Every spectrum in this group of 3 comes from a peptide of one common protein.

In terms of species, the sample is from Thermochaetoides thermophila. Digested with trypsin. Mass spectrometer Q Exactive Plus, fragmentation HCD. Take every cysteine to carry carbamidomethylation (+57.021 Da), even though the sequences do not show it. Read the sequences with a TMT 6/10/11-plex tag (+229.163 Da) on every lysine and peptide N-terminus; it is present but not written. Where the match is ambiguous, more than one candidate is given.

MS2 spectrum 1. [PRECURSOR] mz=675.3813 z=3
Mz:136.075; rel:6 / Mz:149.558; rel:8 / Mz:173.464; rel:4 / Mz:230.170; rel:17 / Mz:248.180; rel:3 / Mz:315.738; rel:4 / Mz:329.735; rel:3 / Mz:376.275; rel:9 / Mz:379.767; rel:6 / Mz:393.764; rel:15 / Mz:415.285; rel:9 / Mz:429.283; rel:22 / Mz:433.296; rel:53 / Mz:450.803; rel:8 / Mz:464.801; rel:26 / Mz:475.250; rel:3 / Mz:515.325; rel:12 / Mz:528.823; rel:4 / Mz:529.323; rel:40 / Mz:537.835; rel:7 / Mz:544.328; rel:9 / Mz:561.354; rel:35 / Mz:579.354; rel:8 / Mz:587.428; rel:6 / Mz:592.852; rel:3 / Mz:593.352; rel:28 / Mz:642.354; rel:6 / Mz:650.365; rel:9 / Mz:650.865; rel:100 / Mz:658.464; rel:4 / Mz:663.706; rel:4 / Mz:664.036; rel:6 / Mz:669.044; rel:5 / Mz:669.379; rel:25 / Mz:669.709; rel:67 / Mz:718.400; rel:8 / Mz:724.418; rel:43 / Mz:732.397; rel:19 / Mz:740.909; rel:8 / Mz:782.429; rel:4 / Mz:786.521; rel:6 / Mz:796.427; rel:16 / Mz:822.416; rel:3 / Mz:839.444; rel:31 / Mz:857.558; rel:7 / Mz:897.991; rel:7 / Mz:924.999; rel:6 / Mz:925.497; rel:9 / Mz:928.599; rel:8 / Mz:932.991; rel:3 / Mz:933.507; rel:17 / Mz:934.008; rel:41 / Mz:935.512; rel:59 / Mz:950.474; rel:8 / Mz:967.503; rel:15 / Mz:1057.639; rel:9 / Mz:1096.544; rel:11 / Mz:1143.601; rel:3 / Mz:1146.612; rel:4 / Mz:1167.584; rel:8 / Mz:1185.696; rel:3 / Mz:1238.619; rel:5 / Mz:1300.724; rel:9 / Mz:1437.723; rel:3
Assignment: KAQAAEQDYQGK
Estimated confidence: high, 99%
Other possibilities: nothing close
Assigned peaks:
| m/z | ion |
|---|---|
| 650.865 | b8^2 |
| 669.709 | precursor-NH3^3 |
| 433.296 | y2 |
| 724.418 | y4 |
| 529.323 | b6^2 |
| 561.354 | y3 |
| 839.444 | y5 |
| 593.352 | b7^2 |
| 464.801 | b5^2 |
| 669.379 | precursor-H2O^3 |
| 429.283 | b4^2 |
| 732.397 | b9^2 |
| 230.170 | cleaved tag |
| 796.427 | b10^2 |
| 967.503 | y6 |
| 393.764 | b3^2 |
| 1096.544 | y7 |
| 1057.639 | b6 |
| 544.328 | y3-NH3 |
| 415.285 | y2-H2O |
| 1300.724 | b8 |
| 376.275 | y1 |
| 1167.584 | y8 |
| 928.599 | b5 |
| 950.474 | y6-NH3 |
| 857.558 | b4 |
| 786.521 | b3 |
| 136.075 | immonium Y |
| 642.354 | b8-NH3^2 |
| 587.428 | b1 |
| 1238.619 | y9 |
| 658.464 | b2 |
| 329.735 | b2^2 |
| 1185.696 | b7 |
| 1437.723 | y11 |
| 475.250 | y6-H2O^2 |
| 822.416 | y5-NH3 |

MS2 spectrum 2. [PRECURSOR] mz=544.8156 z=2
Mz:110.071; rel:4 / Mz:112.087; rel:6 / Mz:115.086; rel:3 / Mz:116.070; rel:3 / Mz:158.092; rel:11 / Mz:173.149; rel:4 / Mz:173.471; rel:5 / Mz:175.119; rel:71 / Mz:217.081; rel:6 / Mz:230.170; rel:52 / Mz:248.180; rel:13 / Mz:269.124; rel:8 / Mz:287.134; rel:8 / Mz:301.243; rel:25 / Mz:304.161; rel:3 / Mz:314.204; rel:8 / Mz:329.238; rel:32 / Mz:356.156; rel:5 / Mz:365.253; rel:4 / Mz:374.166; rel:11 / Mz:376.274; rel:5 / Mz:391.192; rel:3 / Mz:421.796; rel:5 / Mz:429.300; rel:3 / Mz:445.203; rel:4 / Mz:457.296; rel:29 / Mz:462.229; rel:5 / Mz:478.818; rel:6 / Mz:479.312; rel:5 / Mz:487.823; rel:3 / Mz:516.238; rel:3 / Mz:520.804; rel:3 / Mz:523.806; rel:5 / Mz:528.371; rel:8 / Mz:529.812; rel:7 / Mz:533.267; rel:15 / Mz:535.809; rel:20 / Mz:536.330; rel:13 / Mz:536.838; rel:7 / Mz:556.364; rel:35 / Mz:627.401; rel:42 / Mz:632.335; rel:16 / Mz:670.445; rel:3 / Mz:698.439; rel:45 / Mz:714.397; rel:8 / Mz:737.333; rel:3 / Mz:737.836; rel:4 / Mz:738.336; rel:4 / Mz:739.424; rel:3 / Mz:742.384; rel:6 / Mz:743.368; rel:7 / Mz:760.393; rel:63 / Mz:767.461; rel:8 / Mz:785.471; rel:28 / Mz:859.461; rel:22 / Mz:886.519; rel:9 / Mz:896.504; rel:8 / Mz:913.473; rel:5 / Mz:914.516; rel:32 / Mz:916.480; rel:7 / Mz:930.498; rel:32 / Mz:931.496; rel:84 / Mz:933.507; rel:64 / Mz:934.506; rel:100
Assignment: VQVAASER
Estimated confidence: high, 99%
Other possibilities: nothing close
Assigned peaks:
| m/z | ion |
|---|---|
| 175.119 | y1 |
| 760.393 | y7 |
| 230.170 | cleaved tag |
| 698.439 | b5 |
| 627.401 | b4 |
| 556.364 | b3 |
| 914.516 | b7 |
| 329.238 | b1 |
| 457.296 | b2 |
| 785.471 | b6 |
| 301.243 | a1 |
| 535.809 | precursor-H2O^2 |
| 632.335 | y6 |
| 533.267 | y5 |
| 158.092 | y1-NH3 |
| 374.166 | y3-NH3 |
| 886.519 | a7 |
| 528.371 | a3 |
| 767.461 | b6-H2O |
| 896.504 | b7-H2O |
| 287.134 | y2-NH3 |
| 743.368 | y7-NH3 |
| 112.087 | immonium R-NH3 |
| 217.081 | internal SE |
| 742.384 | y7-H2O |
| 462.229 | y4 |
| 445.203 | y4-NH3 |
| 304.161 | y2 |
| 391.192 | y3 |
| 670.445 | a5 |
| 516.238 | y5-NH3 |
| 429.300 | a2 |

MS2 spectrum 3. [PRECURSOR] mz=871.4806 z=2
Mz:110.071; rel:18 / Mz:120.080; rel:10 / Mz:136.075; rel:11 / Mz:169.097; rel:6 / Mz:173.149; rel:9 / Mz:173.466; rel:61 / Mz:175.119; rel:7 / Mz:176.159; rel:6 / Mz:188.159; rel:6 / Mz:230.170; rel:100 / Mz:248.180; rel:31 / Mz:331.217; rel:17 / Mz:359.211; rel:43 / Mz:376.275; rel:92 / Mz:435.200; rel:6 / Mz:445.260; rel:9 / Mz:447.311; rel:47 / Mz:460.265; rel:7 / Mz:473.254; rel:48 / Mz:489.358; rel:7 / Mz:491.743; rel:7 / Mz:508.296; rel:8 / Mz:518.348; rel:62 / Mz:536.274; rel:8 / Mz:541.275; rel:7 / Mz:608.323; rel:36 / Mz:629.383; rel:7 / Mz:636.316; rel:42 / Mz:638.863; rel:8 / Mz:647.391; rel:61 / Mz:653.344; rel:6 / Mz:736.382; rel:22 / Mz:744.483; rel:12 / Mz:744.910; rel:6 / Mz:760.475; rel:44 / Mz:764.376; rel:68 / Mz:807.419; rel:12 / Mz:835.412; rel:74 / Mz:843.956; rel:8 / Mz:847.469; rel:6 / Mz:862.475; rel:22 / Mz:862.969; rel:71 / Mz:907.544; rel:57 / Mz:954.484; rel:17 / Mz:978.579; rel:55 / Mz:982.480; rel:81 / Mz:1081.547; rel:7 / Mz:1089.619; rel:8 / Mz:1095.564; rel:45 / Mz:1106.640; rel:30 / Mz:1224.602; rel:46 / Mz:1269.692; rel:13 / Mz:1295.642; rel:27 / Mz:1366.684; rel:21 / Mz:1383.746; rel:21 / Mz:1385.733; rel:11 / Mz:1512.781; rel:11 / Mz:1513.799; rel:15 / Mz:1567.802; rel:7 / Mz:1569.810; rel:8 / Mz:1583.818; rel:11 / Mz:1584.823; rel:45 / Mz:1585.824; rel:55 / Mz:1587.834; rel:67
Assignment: ENYQAFIEAAK
Estimated confidence: high, 99%
Other possibilities: nothing close
Assigned peaks:
| m/z | ion |
|---|---|
| 230.170 | cleaved tag |
| 376.275 | y1 |
| 982.480 | b6 |
| 835.412 | b5 |
| 862.969 | precursor-NH3^2 |
| 764.376 | b4 |
| 518.348 | y3 |
| 647.391 | y4 |
| 907.544 | y6 |
| 978.579 | y7 |
| 473.254 | b2 |
| 447.311 | y2 |
| 1224.602 | b8 |
| 1095.564 | b7 |
| 760.475 | y5 |
| 359.211 | b1 |
| 636.316 | b3 |
| 608.323 | a3 |
| 1106.640 | y8 |
| 1295.642 | b9 |
| 736.382 | a4 |
| 862.475 | precursor-H2O^2 |
| 1383.746 | y10 |
| 1366.684 | b10 |
| 331.217 | a1 |
| 954.484 | a6 |
| 1269.692 | y9 |
| 807.419 | a5 |
| 136.075 | immonium Y |
| 120.080 | immonium F |
| 445.260 | a2 |
| 1089.619 | y8-NH3 |
| 629.383 | y4-H2O |

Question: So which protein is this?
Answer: Putative GTPase-activating protein (CTHT_0014700, G0S1T0, Chaetomium thermophilum).

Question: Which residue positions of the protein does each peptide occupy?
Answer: KAQAAEQDYQGK (219-230), VQVAASER (231-238), ENYQAFIEAAK (608-618).

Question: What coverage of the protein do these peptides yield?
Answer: 4% (31 of 710 residues).